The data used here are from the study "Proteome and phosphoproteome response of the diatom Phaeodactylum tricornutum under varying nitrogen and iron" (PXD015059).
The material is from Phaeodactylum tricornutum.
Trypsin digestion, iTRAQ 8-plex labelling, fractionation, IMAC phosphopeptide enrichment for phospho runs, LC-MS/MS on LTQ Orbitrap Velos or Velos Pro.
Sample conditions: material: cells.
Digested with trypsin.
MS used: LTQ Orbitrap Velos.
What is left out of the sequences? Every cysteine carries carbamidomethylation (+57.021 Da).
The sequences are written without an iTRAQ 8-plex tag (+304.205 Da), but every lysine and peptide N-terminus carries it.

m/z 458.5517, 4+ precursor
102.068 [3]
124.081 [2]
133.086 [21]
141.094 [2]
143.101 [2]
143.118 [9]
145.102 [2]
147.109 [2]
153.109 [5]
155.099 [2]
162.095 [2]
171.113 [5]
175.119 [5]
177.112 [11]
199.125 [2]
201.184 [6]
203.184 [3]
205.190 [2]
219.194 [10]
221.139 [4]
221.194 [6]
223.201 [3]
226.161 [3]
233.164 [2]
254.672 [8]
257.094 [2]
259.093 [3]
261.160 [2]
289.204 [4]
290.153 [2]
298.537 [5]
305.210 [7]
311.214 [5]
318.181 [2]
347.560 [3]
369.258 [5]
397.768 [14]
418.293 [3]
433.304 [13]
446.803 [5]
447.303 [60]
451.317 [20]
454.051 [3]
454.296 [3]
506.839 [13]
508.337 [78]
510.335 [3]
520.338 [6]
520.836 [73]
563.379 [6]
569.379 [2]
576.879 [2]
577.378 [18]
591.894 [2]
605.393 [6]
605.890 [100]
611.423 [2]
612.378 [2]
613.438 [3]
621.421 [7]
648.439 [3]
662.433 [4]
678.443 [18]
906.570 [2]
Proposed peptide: KGVFLGLGK
Conf.: secure, 99%
PTMs: only the fixed ones | Calculated mass: 1830.1859 Da | Intensity explained: 73% | Bond coverage: 8 of 8 | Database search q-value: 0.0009 | Protein's organism: Phaeodactylum tricornutum
Labelled peaks: 143.118 [internal LG-CO]; 171.113 [internal LG]; 226.161 [y1++]; 233.164 [internal FL-CO]; 254.672 [y2++]; 261.160 [internal FL]; 305.210 [intact tag]; 311.214 [y3++]; 318.181 [internal FLG]; 369.258 [b1++]; 397.768 [b2++]; 433.304 [y1-H2O]; 447.303 [b3++]; 451.317 [y1]; 454.051 [precursor-H2O++++]; 454.296 [precursor-NH3++++]; 508.337 [y2]; 520.836 [b4++]; 577.378 [b5++]; 605.890 [b6++]; 621.421 [y3]; 662.433 [b7++]; 678.443 [y4]